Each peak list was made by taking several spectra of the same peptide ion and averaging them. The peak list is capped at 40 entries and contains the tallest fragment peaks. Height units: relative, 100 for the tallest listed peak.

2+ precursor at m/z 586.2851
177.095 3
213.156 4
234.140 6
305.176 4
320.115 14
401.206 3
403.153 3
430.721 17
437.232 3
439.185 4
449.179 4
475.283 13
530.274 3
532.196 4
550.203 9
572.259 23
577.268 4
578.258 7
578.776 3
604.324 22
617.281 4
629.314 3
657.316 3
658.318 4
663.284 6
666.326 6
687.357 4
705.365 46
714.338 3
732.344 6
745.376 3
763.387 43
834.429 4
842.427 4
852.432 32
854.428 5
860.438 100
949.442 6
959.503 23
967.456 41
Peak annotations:
234.140 y2 +SK
305.176 y3 +A
475.283 y5 +GI
604.324 y6 +E
705.365 y7 +T
852.432 y8 +F
967.456 y9 +D
320.115 b3 +GFD
687.357 y7-H2O
949.442 y9-H2O
449.179 b4-H2O
577.268 precursor-H2O++
Possible identities:
#1 GFDFTEGIASK [99%]
Molecular formula: C53H78N12O18
Share of listed intensity explained: 39%
Bonds covered: 7 of 10

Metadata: The sample comes from Zea mays. Ion dissociation was performed by CID.